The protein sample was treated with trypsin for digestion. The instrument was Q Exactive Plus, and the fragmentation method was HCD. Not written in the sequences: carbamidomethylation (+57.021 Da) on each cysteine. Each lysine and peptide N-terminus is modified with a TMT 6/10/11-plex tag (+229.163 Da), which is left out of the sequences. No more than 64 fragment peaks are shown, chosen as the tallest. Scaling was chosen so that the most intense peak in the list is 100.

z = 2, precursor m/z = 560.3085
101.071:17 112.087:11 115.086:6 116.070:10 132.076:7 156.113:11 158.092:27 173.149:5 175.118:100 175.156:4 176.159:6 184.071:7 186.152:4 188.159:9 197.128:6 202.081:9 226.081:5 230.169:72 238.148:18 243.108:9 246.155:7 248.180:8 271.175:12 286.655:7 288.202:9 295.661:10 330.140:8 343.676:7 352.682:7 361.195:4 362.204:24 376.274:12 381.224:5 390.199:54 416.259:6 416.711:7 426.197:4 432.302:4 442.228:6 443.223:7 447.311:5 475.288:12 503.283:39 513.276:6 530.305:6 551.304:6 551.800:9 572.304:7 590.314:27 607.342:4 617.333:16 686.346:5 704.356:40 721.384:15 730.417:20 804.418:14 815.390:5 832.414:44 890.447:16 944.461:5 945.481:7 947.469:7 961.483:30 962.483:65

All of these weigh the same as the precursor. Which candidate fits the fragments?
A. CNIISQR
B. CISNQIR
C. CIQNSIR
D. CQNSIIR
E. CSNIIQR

B, that is, CISNQIR. How many b and y ions match? 4 for A, 11 for B, 7 for C, 5 for D and 5 for E.

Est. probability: 0.99
Labelled peaks:
175.118 y1
288.202 y2
416.259 y3
530.305 y4
617.333 y5
730.417 y6
390.199 b1
503.283 b2
590.314 b3
704.356 b4
832.414 b5
158.092 y1-NH3
271.175 y2-NH3
513.276 y4-NH3
572.304 b3-H2O
686.346 b4-H2O
815.390 b5-NH3
362.204 a1
475.288 a2
804.418 a5
551.304 precursor-H2O²⁺
551.800 precursor-NH3²⁺
184.071 SN-H2O internal
202.081 SN internal
243.108 NQ internal
330.140 SNQ internal
443.223 ISNQ internal
101.071 imm. Q
112.087 imm. R-NH3
230.169 whole tag